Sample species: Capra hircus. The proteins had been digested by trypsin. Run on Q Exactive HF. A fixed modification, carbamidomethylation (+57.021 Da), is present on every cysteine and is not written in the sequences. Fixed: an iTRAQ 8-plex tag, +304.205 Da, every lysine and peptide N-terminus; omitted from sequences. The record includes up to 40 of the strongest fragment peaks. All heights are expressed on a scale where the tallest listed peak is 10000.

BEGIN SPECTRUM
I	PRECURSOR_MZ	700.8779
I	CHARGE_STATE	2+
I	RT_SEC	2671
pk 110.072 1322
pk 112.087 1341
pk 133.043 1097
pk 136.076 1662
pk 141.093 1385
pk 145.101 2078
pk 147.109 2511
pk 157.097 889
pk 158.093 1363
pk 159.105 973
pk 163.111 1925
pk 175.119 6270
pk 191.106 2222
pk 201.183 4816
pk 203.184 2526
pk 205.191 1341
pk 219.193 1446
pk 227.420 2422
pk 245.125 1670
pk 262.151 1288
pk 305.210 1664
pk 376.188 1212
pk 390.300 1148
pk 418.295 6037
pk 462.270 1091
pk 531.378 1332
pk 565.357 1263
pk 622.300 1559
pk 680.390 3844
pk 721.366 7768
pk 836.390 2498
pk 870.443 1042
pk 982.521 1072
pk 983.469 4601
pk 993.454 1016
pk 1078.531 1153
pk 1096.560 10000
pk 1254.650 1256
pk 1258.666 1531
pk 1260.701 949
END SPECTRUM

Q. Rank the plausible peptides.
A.
- LFDVCTVSR - high, 99%

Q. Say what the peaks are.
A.
m/z 112.087: imm(R-17)
m/z 133.043: imm(C(cam))
m/z 158.093: y1-17
m/z 175.119: y1
m/z 245.125: y2-17
m/z 262.151: y2
m/z 305.210: tag ion
m/z 390.300: a1
m/z 418.295: b1
m/z 462.270: y4
m/z 565.357: b2
m/z 622.300: y5
m/z 680.390: b3
m/z 721.366: y6
m/z 836.390: y7
m/z 983.469: y8